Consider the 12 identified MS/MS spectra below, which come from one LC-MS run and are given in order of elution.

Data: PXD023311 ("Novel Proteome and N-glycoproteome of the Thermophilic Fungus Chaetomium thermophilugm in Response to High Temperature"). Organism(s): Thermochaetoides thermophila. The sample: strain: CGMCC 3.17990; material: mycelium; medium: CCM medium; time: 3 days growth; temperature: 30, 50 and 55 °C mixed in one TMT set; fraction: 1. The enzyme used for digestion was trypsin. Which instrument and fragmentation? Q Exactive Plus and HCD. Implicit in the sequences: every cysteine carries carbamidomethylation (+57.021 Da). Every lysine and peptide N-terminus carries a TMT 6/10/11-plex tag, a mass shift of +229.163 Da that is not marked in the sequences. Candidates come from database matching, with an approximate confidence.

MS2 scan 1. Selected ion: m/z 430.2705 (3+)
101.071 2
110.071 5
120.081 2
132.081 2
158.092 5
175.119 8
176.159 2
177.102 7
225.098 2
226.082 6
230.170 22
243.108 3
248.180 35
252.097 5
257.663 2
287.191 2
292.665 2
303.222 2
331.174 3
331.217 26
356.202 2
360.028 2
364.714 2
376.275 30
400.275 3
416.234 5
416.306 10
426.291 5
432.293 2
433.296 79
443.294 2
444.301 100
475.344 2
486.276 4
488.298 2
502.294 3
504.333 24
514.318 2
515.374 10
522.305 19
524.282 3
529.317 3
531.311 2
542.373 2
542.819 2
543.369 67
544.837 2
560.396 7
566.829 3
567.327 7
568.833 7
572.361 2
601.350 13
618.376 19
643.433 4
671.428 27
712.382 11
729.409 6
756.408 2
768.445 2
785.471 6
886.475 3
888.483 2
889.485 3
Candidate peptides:
1. TLVQNAGK: confident
Cleavages seen: 7 of 7; Stretches of unproven order: none
Assignments: 444.301 is b2, 433.296 is y2, 543.369 is b3, 376.275 is y1, 671.428 is b4, 331.217 is b1, 504.333 is y3, 230.170 is intact tag, 618.376 is y4, 601.350 is y4-NH3, 416.306 is a2, 515.374 is a3, 729.409 is y5-NH3, 785.471 is b5, 426.291 is b2-H2O, 643.433 is a4, 243.108 is int(QN), 303.222 is a1, 101.071 is imm(Q), 768.445 is b5-NH3

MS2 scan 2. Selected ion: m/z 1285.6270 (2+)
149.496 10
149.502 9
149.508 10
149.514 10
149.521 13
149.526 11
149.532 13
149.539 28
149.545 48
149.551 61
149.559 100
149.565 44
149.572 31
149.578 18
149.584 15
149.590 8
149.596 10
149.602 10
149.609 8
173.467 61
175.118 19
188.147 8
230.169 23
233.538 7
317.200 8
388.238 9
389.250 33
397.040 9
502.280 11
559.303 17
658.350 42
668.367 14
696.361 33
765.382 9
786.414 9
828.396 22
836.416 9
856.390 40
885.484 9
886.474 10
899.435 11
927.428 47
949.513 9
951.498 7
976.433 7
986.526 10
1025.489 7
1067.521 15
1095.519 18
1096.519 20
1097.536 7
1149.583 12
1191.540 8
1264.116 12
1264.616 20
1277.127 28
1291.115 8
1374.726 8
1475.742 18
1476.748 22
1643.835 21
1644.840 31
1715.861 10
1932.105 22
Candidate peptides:
1. SAGGGHCAPAPQTYTVQPGDTLR: confident
Cleavages seen: 15 of 22; Stretches of unproven order: P9-A10, P11-T13, P18-D20, T21-L22
Assignments: 927.428 is b8, 658.350 is y6, 856.390 is b7, 696.361 is b6, 389.250 is y3, 1644.840 is y15 iso1, 1277.127 is prec-NH3++, 230.169 is intact tag, 828.396 is a7, 1476.748 is y13 iso1, 1643.835 is y15, 1096.519 is b10 iso1, 175.118 is y1, 1095.519 is b10, 1475.742 is y13, 559.303 is b5, 1067.521 is a10, 668.367 is a6, 1149.583 is y10, 502.280 is b4, 899.435 is a8, 986.526 is y9, 786.414 is y7, 885.484 is y8, 765.382 is y14-NH3++, 388.238 is b2, 317.200 is b1, 1025.489 is b19-NH3++

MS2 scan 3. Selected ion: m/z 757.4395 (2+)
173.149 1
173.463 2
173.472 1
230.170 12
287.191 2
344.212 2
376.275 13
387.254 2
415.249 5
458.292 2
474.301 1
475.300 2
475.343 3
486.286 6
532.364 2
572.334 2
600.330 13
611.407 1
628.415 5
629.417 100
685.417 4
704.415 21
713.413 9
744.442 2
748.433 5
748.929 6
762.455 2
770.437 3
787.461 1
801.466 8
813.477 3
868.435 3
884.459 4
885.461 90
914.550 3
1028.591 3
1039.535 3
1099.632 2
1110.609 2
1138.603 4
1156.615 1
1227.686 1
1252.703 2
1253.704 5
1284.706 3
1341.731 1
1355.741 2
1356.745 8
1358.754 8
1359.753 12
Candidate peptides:
1. GGAANIGDPGVK: confident
Cleavages seen: 11 of 11; Stretches of unproven order: none
Assignments: 629.417 is y4, 885.461 is b8, 376.275 is y1, 600.330 is b5, 230.170 is intact tag, 713.413 is b6, 801.466 is y6, 748.929 is prec-NH3++, 486.286 is b4, 415.249 is b3, 748.433 is prec-H2O++, 685.417 is a6, 1138.603 is b11, 770.437 is b7, 1039.535 is b10, 868.435 is b8-NH3, 914.550 is y7, 1028.591 is y8, 475.343 is y2, 387.254 is a3, 1110.609 is a11, 1099.632 is y9, 532.364 is y3, 344.212 is b2, 287.191 is b1, 744.442 is y5, 458.292 is a4, 572.334 is a5, 1227.686 is y11, 611.407 is y4-H2O

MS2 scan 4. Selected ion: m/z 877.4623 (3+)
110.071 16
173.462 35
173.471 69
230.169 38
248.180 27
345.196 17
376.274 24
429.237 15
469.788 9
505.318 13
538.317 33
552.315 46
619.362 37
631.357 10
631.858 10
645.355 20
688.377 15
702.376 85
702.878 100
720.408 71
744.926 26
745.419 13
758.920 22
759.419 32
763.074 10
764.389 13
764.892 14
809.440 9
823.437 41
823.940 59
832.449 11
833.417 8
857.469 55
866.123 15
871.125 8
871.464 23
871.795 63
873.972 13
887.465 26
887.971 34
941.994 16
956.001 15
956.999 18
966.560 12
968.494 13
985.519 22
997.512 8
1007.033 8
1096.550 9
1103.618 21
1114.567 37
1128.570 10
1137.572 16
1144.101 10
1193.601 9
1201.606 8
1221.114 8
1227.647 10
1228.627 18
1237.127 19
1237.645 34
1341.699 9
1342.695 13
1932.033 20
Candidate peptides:
1. DKYTHWNIEQHTNEK: probable
Cleavages seen: 12 of 14; Stretches of unproven order: K2-T4
Assignments: 702.878 is b7++ iso1, 702.376 is b7++, 720.408 is y4, 871.795 is prec-NH3+++, 823.940 is b9++ iso1, 857.469 is y5, 552.315 is b5++, 823.437 is b9++, 230.169 is intact tag, 1114.567 is y7, 619.362 is y3, 887.971 is b10++ iso1, 759.419 is b8++ iso1, 887.465 is b10++, 376.274 is y1, 871.464 is prec-H2O+++, 985.519 is y6, 758.920 is b8++, 1103.618 is b5, 645.355 is b6++, 345.196 is b1, 110.071 is imm(H), 429.237 is y5++, 956.001 is b11++, 764.892 is y10++ iso1, 764.389 is y10++, 968.494 is y6-NH3, 1342.695 is y9 iso1, 505.318 is y2, 966.560 is b4, 1227.647 is y8, 1341.699 is y9, 1096.550 is y7-H2O, 997.512 is b12-H2O++

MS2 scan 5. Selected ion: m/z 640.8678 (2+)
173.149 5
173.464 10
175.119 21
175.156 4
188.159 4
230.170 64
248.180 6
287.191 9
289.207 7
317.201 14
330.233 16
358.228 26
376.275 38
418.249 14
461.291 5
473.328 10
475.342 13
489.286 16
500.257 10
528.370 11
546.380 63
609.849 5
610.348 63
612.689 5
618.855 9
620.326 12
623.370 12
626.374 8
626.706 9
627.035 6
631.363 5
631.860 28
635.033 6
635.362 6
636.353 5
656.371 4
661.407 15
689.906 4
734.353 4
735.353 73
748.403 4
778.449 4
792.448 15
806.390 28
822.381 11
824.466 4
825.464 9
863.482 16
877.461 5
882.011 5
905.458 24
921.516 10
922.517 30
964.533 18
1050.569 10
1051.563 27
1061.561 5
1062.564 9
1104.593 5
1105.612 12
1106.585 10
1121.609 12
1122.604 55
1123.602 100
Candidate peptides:
1. STAMDAVK: confident
Cleavages seen: 7 of 7; Stretches of unproven order: none
Assignments: 735.353 is b5, 230.170 is intact tag, 546.380 is y3, 376.275 is y1, 806.390 is b6, 631.860 is prec-H2O++, 905.458 is b7, 964.533 is y7, 863.482 is y6, 489.286 is b3, 792.448 is y5, 661.407 is y4, 317.201 is b1, 418.249 is b2, 475.342 is y2, 620.326 is b4, 528.370 is y3-H2O, 289.207 is a1, 461.291 is a3, 877.461 is a7
Probable second peptide in the scan: GAPPAPGLVDR (2+, m/z 639.87): 175.119 is y1, 358.228 is b2, 623.370 is b5, 656.371 is y6, 824.466 is y8, 921.516 is y9

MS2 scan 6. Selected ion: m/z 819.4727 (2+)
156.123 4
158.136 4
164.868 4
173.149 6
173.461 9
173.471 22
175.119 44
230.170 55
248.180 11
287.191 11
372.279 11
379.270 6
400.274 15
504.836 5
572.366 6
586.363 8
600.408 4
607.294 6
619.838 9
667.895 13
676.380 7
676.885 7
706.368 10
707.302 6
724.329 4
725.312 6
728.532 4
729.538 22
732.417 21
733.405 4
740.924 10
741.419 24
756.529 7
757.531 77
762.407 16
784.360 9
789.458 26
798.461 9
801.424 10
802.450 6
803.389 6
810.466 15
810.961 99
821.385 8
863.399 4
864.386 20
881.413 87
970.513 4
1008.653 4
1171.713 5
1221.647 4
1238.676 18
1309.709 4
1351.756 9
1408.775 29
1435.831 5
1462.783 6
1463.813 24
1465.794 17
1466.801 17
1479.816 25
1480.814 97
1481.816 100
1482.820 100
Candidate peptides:
1. GIKPPGYYER: confident
Cleavages seen: 8 of 9; Stretches of unproven order: P5-G6
Assignments: 810.961 is prec-NH3++, 881.413 is y7, 757.531 is b3, 230.170 is intact tag, 175.119 is y1, 1463.813 is b9, 729.538 is a3, 732.417 is b9++, 864.386 is y7-NH3, 1238.676 is y8, 400.274 is b2, 810.466 is prec-H2O++, 667.895 is b8++, 372.279 is a2, 287.191 is b1, 1351.756 is y9, 784.360 is y6, 619.838 is y8++, 586.363 is b7++, 676.380 is y9++, 676.885 is y9++ iso1, 707.302 is int(PPGYYE), 504.836 is b6++, 1435.831 is a9, 1171.713 is b7, 1221.647 is y8-NH3, 1008.653 is b6, 863.399 is y7-H2O

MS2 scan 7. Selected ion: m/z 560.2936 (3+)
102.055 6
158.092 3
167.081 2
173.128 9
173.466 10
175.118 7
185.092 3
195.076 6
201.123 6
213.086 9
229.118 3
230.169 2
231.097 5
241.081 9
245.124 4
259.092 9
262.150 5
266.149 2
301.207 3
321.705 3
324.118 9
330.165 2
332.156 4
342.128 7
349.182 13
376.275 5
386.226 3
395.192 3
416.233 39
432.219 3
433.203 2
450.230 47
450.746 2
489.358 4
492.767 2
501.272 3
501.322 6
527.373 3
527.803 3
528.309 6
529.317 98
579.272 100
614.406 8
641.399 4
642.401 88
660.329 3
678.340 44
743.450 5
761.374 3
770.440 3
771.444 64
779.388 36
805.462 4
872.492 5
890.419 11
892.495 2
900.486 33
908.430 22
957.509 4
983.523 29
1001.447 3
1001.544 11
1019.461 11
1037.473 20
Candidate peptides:
1. ADLIEETVETSSR: confident
Cleavages seen: 12 of 12; Stretches of unproven order: none
Assignments: 579.272 is y5, 529.317 is b3, 642.401 is b4, 771.444 is b5, 450.230 is y4, 678.340 is y6, 416.233 is b2, 779.388 is y7, 900.486 is b6, 983.523 is b7-H2O, 908.430 is y8, 1037.473 is y9, 349.182 is y3, 890.419 is y8-H2O, 1019.461 is y9-H2O, 173.128 is int(TV-CO), 241.081 is int(EE-H2O), 259.092 is int(EE), 213.086 is int(ET-H2O), 614.406 is a4, 175.118 is y1, 102.055 is imm(E), 201.123 is int(TV), 501.322 is a3, 231.097 is int(ET), 872.492 is a6, 743.450 is a5, 262.150 is y2, 332.156 is y3-NH3, 245.124 is y2-NH3, 229.118 is int(DL), 761.374 is y7-H2O, 301.207 is b1, 432.219 is y4-H2O, 158.092 is y1-NH3, 660.329 is y6-H2O, 230.169 is intact tag, 433.203 is y4-NH3, 330.165 is int(ETV)

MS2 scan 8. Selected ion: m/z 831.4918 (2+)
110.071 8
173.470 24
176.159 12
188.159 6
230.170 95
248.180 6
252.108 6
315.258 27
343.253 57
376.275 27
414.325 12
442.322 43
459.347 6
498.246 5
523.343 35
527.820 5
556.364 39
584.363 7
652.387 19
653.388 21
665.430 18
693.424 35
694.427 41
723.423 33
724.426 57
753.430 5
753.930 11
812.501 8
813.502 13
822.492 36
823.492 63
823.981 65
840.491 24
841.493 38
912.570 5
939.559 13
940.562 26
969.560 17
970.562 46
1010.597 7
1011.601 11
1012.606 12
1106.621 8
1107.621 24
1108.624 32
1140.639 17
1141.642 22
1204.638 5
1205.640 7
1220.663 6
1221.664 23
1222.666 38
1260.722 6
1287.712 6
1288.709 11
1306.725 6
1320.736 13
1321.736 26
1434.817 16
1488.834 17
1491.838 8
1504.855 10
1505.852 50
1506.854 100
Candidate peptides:
1. LVNHFVAEFK: confident
Cleavages seen: 9 of 9; Stretches of unproven order: none
Assignments: 230.170 is intact tag, 343.253 is b1, 442.322 is b2, 556.364 is b3, 822.492 is y5, 693.424 is b4, 523.343 is y2, 723.423 is y4, 376.275 is y1, 315.258 is a1, 840.491 is b5, 652.387 is y3, 665.430 is a4, 969.560 is y6, 939.559 is b6, 414.325 is a2, 1106.621 is y7, 812.501 is a5, 110.071 is imm(H), 1010.597 is b7, 1220.663 is y8, 498.246 is int(VNHF)

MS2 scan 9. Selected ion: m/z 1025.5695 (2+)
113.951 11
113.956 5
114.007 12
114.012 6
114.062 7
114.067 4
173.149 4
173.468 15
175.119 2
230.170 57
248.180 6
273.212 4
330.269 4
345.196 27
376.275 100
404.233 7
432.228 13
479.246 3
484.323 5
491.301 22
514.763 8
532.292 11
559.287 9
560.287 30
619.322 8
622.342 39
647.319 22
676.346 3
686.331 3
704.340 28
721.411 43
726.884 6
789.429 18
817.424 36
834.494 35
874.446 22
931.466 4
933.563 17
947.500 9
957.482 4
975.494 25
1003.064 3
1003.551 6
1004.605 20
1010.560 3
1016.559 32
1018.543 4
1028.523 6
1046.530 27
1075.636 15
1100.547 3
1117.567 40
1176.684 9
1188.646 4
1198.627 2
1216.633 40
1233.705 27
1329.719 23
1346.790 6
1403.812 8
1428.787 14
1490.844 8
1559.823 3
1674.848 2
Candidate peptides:
1. DSQSGLGTAAVIVMDK: confident
Cleavages seen: 15 of 15; Stretches of unproven order: none
Assignments: 376.275 is y1, 230.170 is intact tag, 721.411 is y4, 1117.567 is b10, 1216.633 is b11, 622.342 is y3, 817.424 is b6, 834.494 is y5, 1016.559 is prec-H2O++, 560.287 is b3, 704.340 is b5, 1233.705 is y10, 345.196 is b1, 1046.530 is b9, 975.494 is b8, 1329.719 is b12, 647.319 is b4, 874.446 is b7, 491.301 is y2, 1004.605 is y7, 789.429 is a6, 933.563 is y6, 1075.636 is y8, 1428.787 is b13, 432.228 is b2, 532.292 is a3, 947.500 is a8, 1176.684 is y9, 1403.812 is y12, 1490.844 is y13, 619.322 is a4, 404.233 is a2, 1028.523 is b9-H2O, 1346.790 is y11, 957.482 is b8-H2O, 1188.646 is a11, 686.331 is b5-H2O, 1559.823 is b14, 676.346 is a5, 1100.547 is b10-NH3, 1198.627 is b11-H2O, 1674.848 is b15

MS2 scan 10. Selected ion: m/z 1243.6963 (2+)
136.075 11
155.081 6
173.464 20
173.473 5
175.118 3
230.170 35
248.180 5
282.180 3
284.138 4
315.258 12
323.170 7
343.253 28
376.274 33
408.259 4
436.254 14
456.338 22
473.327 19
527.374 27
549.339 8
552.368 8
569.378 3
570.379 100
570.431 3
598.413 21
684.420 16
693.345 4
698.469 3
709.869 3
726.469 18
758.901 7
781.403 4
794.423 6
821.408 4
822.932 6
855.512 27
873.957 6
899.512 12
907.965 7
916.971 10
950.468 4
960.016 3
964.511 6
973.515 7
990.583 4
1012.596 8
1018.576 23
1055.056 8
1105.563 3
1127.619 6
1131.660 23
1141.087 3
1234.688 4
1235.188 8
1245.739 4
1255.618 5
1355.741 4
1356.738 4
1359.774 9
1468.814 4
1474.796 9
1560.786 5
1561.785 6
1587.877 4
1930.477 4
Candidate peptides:
1. IIAAQEYLLDDLSQNPPK: confident
Cleavages seen: 15 of 17; Stretches of unproven order: L9-D10, S13-Q14
Assignments: 570.379 is y3, 230.170 is intact tag, 376.274 is y1, 343.253 is b1, 855.512 is b6, 527.374 is b3, 1018.576 is b7, 1131.660 is b8, 456.338 is b2, 598.413 is b4, 473.327 is y2, 726.469 is b5, 684.420 is y4, 315.258 is a1, 899.512 is y6, 136.075 is imm(Y), 1474.796 is b11, 1359.774 is b10, 552.368 is y3-H2O, 1012.596 is y7, 1235.188 is prec-NH3++, 1127.619 is y8, 990.583 is a7, 1234.688 is prec-H2O++, 1356.738 is y10 iso1, 1587.877 is b12, 1355.741 is y10, 1468.814 is y11

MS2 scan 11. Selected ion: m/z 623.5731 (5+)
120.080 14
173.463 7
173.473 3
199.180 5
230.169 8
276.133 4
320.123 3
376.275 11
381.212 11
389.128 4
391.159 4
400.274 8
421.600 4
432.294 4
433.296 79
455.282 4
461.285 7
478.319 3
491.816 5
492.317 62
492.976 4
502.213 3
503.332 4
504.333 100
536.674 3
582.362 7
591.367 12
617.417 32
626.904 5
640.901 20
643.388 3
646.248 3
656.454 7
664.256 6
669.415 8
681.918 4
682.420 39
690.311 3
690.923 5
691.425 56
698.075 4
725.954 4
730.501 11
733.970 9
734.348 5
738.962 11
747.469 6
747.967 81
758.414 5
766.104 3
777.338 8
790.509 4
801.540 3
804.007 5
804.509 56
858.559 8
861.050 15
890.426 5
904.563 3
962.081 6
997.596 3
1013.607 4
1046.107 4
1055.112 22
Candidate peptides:
1. GLPEKPTVTLLLSDADFGALIAGK: confident
Cleavages seen: 19 of 23; Stretches of unproven order: G1-L2, P3-K5, P6-T7
Assignments: 504.333 is y3, 747.967 is b10++, 433.296 is y2, 492.317 is b5++, 804.509 is b11++, 691.425 is b9++, 682.420 is b9-H2O++, 617.417 is y4, 1055.112 is b16++, 640.901 is b8++, 861.050 is b12++, 120.080 is imm(F), 591.367 is b7++, 738.962 is b10-H2O++, 730.501 is y5, 376.275 is y1, 858.559 is y7, 400.274 is b2, 230.169 is intact tag, 582.362 is b7-H2O++, 962.081 is b14++, 1046.107 is b16-H2O++, 389.128 is int(SDAD), 276.133 is int(FGA), 391.159 is int(ADFG), 801.540 is y6, 997.596 is b15++, 904.563 is b13++, 320.123 is int(DFG)
Probable second peptide in the scan: SILLLEDVDAALVNR (3+, m/z 624.03): 643.388 is y6, 656.454 is b4, 758.414 is y7, 1013.607 is b7

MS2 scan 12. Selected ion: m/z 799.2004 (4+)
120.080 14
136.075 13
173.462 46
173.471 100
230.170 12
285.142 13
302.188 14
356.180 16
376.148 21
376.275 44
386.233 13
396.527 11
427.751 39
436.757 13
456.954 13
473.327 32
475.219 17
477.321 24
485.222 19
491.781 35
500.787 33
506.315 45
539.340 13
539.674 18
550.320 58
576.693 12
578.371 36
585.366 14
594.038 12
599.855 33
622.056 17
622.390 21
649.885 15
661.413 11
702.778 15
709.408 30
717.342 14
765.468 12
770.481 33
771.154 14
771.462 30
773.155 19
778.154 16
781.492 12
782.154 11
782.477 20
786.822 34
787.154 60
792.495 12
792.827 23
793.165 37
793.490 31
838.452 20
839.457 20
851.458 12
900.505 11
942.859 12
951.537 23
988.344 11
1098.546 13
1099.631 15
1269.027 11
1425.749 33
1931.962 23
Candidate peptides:
1. YLPPATQVVVVSATLPYDVLEMTTK: probable
Cleavages seen: 10 of 24; Stretches of unproven order: Y1-L2, P3-A5, T6-V8, V9-L15, P16-V19
Assignments: 506.315 is b2, 376.275 is y1, 578.371 is y3, 1425.749 is y10, 709.408 is y4, 771.462 is b5, 477.321 is y2, 951.537 is y6, 376.148 is int(PYD), 839.457 is y5 iso1, 838.452 is y5, 475.219 is int(PYDV), 1099.631 is b8, 585.366 is b3-H2O, 717.342 is int(PYDVLE), 136.075 is imm(Y), 230.170 is intact tag